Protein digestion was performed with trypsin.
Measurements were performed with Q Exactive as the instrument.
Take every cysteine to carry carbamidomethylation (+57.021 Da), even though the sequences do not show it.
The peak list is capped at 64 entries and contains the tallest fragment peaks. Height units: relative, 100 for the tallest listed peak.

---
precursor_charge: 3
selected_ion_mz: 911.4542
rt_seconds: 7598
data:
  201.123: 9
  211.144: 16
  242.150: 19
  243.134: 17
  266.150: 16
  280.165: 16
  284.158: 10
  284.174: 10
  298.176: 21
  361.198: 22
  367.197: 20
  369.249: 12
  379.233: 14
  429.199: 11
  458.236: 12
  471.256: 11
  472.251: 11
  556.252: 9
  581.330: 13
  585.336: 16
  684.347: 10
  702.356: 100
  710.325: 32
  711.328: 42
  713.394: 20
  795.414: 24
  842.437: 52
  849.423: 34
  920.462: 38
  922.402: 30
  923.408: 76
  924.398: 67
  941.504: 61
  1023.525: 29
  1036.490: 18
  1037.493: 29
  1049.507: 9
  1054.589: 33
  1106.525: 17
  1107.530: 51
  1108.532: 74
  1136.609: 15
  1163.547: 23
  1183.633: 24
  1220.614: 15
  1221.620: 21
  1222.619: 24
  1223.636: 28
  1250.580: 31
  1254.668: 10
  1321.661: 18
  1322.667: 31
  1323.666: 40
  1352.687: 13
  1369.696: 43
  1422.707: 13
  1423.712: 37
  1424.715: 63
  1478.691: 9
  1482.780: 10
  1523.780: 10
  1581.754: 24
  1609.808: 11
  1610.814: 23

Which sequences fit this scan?
SREVLQEVLEADLSNEAFPFSSHK - 99%

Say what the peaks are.
284.17 is y2, 458.24 is y4, 702.36 is y6, 849.42 is y7, 920.46 is y8, 1049.51 is y9, 1163.55 is y10, 1250.58 is y11, 1478.69 is y13, 472.25 is b4, 585.34 is b5, 713.39 is b6, 842.44 is b7, 941.50 is b8, 471.26 is b8^2, 1054.59 is b9, 1183.63 is b10, 1254.67 is b11, 1369.70 is b12, 1482.78 is b13, 684.35 is y6-H2O, 429.20 is int(LEAD), 556.25 is int(PFSSH)

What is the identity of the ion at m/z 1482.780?
m/z 1482.780 = b13; the first 13 residues (SREVLQEVLEADL), charge 1+.